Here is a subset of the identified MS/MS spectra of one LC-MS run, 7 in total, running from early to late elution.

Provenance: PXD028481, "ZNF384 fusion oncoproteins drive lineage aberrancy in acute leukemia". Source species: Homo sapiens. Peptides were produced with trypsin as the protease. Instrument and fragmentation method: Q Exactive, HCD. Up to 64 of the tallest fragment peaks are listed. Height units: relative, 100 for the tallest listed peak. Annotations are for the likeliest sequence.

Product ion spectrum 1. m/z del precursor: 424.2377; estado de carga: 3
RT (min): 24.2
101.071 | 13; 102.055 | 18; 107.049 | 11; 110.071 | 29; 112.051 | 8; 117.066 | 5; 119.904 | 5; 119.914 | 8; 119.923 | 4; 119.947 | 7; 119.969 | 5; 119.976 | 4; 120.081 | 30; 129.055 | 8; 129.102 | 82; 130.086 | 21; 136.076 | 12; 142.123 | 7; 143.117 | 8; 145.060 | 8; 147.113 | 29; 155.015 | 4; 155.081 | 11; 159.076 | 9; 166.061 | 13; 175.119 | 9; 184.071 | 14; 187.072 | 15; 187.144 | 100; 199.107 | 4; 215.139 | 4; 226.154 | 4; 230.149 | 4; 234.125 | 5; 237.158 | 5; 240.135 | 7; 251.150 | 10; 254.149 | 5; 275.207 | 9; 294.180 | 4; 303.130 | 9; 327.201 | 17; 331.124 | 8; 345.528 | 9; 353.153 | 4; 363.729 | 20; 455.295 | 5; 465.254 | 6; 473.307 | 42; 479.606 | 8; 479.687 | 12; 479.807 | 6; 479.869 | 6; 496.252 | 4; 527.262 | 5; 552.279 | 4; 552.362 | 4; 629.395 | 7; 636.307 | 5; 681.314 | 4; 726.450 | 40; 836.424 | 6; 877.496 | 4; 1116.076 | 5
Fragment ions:
m/z 102.055: imm. E
m/z 129.102: y_1-H2O
m/z 130.086: y_1-NH3
m/z 147.113: y_1
m/z 187.144: a_2
m/z 215.139: b_2
m/z 237.158: y_4++
m/z 254.149: b_3-H2O
m/z 275.207: y_2
m/z 327.201: internal-PTK
m/z 331.124: internal-GSGE
m/z 363.729: y_7++
m/z 455.295: y_4-H2O
m/z 473.307: y_4
m/z 629.395: y_6
m/z 681.314: b_8-H2O
m/z 726.450: y_7
Candidate sequences:
- TIGSGEPGVPTKK: firm
Explained intensity: 52%
Protein: RNA-binding protein 26 (RBM26, Q5T8P6)
Order not fixed by the main ion series: T1-I2, G3-E6, G8-V9, P10-T11

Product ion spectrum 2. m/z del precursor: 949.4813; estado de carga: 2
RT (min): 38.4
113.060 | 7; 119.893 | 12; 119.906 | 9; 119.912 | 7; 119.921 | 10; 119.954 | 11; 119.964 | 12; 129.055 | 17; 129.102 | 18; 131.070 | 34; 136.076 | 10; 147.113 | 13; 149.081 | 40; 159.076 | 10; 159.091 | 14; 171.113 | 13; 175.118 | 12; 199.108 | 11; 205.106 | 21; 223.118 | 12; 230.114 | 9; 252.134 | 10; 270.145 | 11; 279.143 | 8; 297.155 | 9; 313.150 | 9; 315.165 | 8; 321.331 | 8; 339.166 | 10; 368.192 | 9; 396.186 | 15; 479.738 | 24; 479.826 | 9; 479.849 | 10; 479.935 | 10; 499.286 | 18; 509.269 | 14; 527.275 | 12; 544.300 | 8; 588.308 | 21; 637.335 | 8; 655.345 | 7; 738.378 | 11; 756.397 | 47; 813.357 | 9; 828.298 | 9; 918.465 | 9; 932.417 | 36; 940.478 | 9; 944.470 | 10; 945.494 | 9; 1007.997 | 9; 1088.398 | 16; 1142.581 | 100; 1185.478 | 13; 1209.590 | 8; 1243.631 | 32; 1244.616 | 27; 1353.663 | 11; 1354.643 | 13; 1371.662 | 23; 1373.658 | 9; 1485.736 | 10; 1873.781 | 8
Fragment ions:
m/z 159.076: internal-AS
m/z 171.113: a_2
m/z 175.118: y_1
m/z 199.108: b_2
m/z 230.114: internal-QT
m/z 252.134: b_3-H2O
m/z 270.145: b_3
m/z 313.150: internal-PASG
m/z 339.166: b_4-H2O
m/z 396.186: b_5-H2O
m/z 499.286: a_6
m/z 509.269: b_6-H2O
m/z 527.275: b_6
m/z 588.308: y_6
m/z 637.335: b_7-H2O
m/z 655.345: b_7
m/z 738.378: b_8-H2O
m/z 756.397: b_8
m/z 940.478: precursor-H2O++
m/z 944.470: y_10
m/z 1142.581: b_12
m/z 1243.631: y_13
m/z 1353.663: y_14-H2O
m/z 1354.643: y_14-NH3
m/z 1371.662: y_14
Candidate sequences:
- TPASGLQTPTSTPAPGSATR: good
Explained intensity: 46%
Protein: Splicing factor ESS-2 homolog (ESS2, Q96DF8)
Order not fixed by the main ion series: T1-P2, S4-L6, P9-T10, S11-T12, P13-A14, P15-T19

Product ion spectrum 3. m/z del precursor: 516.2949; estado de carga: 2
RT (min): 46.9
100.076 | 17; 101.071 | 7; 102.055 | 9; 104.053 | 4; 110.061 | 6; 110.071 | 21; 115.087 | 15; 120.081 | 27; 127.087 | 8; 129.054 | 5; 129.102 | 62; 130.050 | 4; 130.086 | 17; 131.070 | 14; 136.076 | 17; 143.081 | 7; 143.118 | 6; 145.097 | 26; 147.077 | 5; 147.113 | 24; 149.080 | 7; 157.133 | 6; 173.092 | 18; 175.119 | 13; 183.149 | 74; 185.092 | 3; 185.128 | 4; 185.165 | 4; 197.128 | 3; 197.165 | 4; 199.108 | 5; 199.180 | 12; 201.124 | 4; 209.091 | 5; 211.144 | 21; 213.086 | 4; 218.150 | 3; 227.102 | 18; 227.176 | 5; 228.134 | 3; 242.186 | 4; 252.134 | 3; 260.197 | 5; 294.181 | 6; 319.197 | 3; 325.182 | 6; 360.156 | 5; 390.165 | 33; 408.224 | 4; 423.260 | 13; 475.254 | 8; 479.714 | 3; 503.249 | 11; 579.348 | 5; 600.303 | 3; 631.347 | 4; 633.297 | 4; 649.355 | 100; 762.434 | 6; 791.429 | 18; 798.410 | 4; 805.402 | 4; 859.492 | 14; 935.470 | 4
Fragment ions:
m/z 102.055: imm. E
m/z 129.102: y_1-H2O
m/z 130.086: y_1-NH3
m/z 136.076: imm. Y
m/z 145.097: a_2
m/z 147.113: y_1
m/z 173.092: b_2
m/z 242.186: y_2-H2O
m/z 252.134: b_3-H2O
m/z 260.197: y_2
m/z 325.182: y_5++
m/z 390.165: internal-PEY
m/z 423.260: y_3
m/z 503.249: internal-IPEY
m/z 600.303: internal-PIPEY
m/z 631.347: y_5-H2O
m/z 649.355: y_5
m/z 762.434: y_6
m/z 859.492: y_7
Candidate sequences:
- ATPIPEYLK: firm
Explained intensity: 48%
Protein: DDB1- and CUL4-associated factor 16 (DCAF16, Q9NXF7)
Order not fixed by the main ion series: A1-T2, P5-E6

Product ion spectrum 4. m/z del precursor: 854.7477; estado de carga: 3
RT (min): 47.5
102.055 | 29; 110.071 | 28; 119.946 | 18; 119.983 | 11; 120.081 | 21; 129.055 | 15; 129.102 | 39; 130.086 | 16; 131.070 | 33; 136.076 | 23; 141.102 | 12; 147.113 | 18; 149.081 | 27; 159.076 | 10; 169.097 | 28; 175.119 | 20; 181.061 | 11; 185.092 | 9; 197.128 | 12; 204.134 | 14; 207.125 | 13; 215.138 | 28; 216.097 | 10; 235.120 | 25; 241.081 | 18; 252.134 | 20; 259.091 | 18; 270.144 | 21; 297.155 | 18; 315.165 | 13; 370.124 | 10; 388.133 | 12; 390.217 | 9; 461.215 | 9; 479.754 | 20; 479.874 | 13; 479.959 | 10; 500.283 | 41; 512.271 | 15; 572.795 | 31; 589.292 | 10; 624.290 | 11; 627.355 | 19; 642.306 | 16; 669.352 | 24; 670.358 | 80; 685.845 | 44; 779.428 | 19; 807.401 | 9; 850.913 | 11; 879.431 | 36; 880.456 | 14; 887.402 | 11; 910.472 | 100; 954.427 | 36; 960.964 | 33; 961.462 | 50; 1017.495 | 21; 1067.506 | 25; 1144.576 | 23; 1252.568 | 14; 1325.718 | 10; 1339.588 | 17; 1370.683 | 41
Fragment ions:
m/z 102.055: imm. E
m/z 110.071: imm. H
m/z 136.076: imm. Y
m/z 175.119: y_1
m/z 252.134: internal-PAT-H2O
m/z 270.144: internal-PAT
m/z 461.215: internal-PEPH
m/z 572.795: y_10++
m/z 624.290: b_7-H2O
m/z 627.355: y_5
m/z 642.306: b_7
m/z 685.845: y_12++
m/z 807.401: y_15++
m/z 850.913: y_16++
m/z 879.431: y_17++
m/z 910.472: y_8
m/z 960.964: y_18++
m/z 961.462: y_18++ iso1
m/z 1017.495: y_19++
m/z 1144.576: y_10
m/z 1370.683: y_12
Candidate sequences:
- GSDPATLYGSSGVPEPHPGEPVQQR: good
Explained intensity: 42%
Protein: Chromatin remodeling regulator CECR2 (CECR2, Q9BXF3)
Order not fixed by the main ion series: G1-T6, S11-V13, P14-E15, P16-H17, P18-E20, P21-Q24

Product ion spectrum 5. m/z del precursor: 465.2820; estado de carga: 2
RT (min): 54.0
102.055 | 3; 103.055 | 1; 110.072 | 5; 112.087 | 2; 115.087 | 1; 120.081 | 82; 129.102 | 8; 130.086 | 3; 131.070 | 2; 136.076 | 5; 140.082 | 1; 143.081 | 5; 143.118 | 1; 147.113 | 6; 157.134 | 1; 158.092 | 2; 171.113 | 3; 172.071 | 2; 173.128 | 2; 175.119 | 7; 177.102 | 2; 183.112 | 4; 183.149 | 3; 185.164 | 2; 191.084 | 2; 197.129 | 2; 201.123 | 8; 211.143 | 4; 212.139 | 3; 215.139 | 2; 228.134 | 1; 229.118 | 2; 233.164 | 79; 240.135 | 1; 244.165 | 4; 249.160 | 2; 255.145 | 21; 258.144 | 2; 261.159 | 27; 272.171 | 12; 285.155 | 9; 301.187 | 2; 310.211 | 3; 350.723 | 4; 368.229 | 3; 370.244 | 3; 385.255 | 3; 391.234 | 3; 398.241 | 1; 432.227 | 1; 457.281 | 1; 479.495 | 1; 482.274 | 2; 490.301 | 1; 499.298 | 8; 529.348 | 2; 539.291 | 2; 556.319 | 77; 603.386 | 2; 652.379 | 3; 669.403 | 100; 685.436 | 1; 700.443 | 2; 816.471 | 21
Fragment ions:
m/z 112.087: imm. R-NH3
m/z 120.081: imm. F
m/z 143.118: internal-IG-CO
m/z 158.092: y_1-NH3
m/z 171.113: internal-IG
m/z 172.071: internal-GN
m/z 175.119: y_1
m/z 183.149: internal-LP-CO
m/z 211.143: internal-LP
m/z 228.134: internal-NL
m/z 233.164: a_2
m/z 255.145: y_2-NH3
m/z 261.159: b_2
m/z 272.171: y_2
m/z 285.155: internal-IGN
m/z 368.229: y_3-NH3
m/z 385.255: y_3
m/z 398.241: internal-IGNL
m/z 432.227: internal-FIGN
m/z 482.274: y_4-NH3
m/z 499.298: y_4
m/z 539.291: y_5-NH3
m/z 556.319: y_5
m/z 652.379: y_6-NH3
m/z 669.403: y_6
m/z 816.471: y_7
Candidate sequences:
- LFIGNLPR: firm
Explained intensity: 82%
Order not fixed by the main ion series: none

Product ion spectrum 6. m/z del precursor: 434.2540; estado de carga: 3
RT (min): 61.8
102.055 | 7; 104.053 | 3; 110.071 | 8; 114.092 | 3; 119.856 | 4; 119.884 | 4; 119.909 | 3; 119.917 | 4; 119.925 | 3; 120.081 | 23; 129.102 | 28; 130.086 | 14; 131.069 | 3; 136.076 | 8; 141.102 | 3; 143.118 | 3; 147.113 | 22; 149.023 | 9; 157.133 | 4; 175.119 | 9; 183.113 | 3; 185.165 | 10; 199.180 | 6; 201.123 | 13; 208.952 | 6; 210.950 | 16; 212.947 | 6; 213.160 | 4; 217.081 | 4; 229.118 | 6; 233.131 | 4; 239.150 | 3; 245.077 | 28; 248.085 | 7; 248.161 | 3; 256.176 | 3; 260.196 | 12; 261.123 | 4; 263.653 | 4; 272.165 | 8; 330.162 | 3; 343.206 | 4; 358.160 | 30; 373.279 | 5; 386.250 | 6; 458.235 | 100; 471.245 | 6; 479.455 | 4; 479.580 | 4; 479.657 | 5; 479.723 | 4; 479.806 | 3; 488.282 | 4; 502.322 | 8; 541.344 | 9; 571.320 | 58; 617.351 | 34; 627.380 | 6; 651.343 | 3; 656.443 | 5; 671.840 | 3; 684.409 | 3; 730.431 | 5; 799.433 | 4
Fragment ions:
m/z 102.055: imm. E
m/z 120.081: b_2-NH3++
m/z 129.102: y_1-H2O
m/z 130.086: y_1-NH3
m/z 147.113: y_1
m/z 201.123: internal-DL-CO
m/z 217.081: internal-DE-CO
m/z 229.118: internal-DL
m/z 239.150: b_2-NH3
m/z 245.077: internal-DE
m/z 256.176: b_2
m/z 260.196: y_2
m/z 343.206: b_3
m/z 358.160: internal-LDE
m/z 373.279: y_3
m/z 458.235: b_4
m/z 471.245: internal-LLDE
m/z 502.322: y_4
m/z 571.320: b_5
m/z 617.351: y_5
m/z 684.409: b_6
m/z 730.431: y_6
m/z 799.433: b_7
Candidate sequences:
- VRSDLLDELIK: firm
Explained intensity: 67%
Protein: Transcriptional regulator Kaiso (ZBTB33, Q86T24)
Order not fixed by the main ion series: V1-R2

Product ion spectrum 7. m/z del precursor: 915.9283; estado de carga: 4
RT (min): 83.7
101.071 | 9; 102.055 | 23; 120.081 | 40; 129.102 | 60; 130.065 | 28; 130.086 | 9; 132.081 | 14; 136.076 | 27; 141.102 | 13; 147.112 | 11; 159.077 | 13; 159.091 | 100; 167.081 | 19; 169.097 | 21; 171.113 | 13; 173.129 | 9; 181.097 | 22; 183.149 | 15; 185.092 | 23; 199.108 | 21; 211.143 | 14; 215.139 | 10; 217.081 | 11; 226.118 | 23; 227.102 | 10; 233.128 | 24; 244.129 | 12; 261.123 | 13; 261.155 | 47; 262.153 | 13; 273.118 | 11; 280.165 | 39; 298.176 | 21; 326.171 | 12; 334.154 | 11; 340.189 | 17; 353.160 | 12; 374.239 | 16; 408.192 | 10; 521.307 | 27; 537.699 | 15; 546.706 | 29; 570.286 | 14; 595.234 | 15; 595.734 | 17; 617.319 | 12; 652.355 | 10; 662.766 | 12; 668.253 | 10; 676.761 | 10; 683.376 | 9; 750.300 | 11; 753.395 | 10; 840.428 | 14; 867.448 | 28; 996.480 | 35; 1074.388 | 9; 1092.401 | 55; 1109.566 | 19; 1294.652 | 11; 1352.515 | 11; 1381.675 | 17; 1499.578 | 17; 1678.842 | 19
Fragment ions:
m/z 101.071: imm. Q
m/z 102.055: imm. E
m/z 120.081: imm. F
m/z 129.102: y_1-H2O
m/z 130.086: y_1-NH3
m/z 136.076: imm. Y
m/z 147.112: y_1
m/z 159.091: imm. W
m/z 167.081: internal-PS-H2O
m/z 171.113: internal-PT-CO
m/z 181.097: internal-PT-H2O
m/z 183.149: internal-IP-CO
m/z 185.092: internal-PS
m/z 199.108: internal-PT
m/z 211.143: internal-IP
m/z 217.081: internal-ES
m/z 233.128: internal-PY-CO
m/z 244.129: y_2-NH3
m/z 261.123: internal-PY
m/z 261.155: y_2
m/z 273.118: internal-SGQ
m/z 280.165: internal-PSI-H2O
m/z 298.176: internal-PSI
m/z 334.154: internal-FW
m/z 374.239: y_3
m/z 408.192: internal-PYF
m/z 521.307: y_4
m/z 537.699: b_9-H2O++
m/z 546.706: b_9++
m/z 570.286: internal-PTVSGQ
m/z 595.234: b_10++
m/z 595.734: b_10++ iso1
m/z 652.355: y_5
m/z 668.253: b_11-NH3++
m/z 676.761: b_11++
m/z 750.300: b_12++
m/z 753.395: y_6
m/z 867.448: y_7
m/z 996.480: y_8
m/z 1074.388: b_9-H2O
m/z 1092.401: b_9
m/z 1109.566: y_9
m/z 1294.652: y_11
m/z 1352.515: b_11
m/z 1381.675: y_12
m/z 1499.578: b_12
m/z 1678.842: y_15
Candidate sequences:
- M(ox)EESHFNSNPYFWPSIPTVSGQIENTMFINK: firm
Explained intensity: 81%
Protein: Zinc finger protein 384 (ZNF384, Q8TF68)
Order not fixed by the main ion series: M1-N9, W13-I16, P17-V19, G21-Q22